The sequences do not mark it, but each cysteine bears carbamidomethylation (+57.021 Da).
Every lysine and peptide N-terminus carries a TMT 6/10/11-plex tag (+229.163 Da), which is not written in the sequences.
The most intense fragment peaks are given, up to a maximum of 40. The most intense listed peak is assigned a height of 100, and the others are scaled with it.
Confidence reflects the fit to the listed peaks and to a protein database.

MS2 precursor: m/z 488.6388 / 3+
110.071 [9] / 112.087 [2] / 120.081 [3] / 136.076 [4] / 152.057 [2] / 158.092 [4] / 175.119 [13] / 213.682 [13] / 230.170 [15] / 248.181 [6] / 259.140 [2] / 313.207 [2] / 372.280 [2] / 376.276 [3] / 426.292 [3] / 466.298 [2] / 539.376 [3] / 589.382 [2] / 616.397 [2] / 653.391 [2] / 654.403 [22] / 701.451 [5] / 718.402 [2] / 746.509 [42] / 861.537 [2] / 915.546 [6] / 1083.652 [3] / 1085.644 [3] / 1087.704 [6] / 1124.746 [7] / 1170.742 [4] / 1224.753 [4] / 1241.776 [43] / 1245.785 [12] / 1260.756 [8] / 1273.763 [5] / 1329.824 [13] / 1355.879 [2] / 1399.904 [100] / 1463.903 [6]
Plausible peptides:
1) M[Oxidation]LLDIKTR (99%)
Mods: oxidation on M1; Calculated mass: 1462.8947 Da; Error: -0.1 ppm; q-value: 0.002; Order not shown by the fragments: I5-T7
Peak annotations: y1 (175.119) | y4 (746.509) | y5 (861.537) | y7 (1087.704) | b4 (718.402) | y1-NH3 (158.092) | y2-NH3 (259.140) | y3-NH3 (616.397) | b2-CH4SO (426.292) | b3-CH4SO (539.376) | b4-CH4SO (654.403) | b6-CH4SO (1124.746) | b6-H2O (1170.742) | precursor (1463.903) | imm R-NH3 (112.087) | whole tag (230.170)

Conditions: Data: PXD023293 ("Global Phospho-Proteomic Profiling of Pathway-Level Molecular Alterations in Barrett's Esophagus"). Taxon: Homo sapiens. Conditions of this sample: material: esophageal biopsy; multiplexed: Barrett's esophagus, paired adjacent normal and non-Barrett's control biopsies. Digestion protease: trypsin. Instrument: Q Exactive HF-X. Processing: isotope clusters collapsed and converted to charge 1; other peaks left as measured.